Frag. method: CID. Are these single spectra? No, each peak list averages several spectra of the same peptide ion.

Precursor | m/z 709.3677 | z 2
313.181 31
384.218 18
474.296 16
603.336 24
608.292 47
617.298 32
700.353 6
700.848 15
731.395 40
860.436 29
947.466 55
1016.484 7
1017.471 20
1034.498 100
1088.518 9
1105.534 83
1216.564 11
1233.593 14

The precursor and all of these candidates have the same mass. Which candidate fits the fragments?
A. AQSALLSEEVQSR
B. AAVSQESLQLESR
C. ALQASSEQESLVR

The answer is ALQASSEQESLVR, option C.

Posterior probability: 99%
Annotated peaks: 1034.498 y9, 1105.534 y10, 947.466 y8, 608.292 y11-H2O 2+, 731.395 y6, 617.298 y11 2+, 313.181 b3, 860.436 y7, 603.336 y5, 1017.471 y9-NH3, 384.218 b4, 474.296 y4, 700.848 parent-NH3 2+, 1233.593 y11, 1216.564 y11-NH3, 1016.484 y9-H2O, 700.353 parent-H2O 2+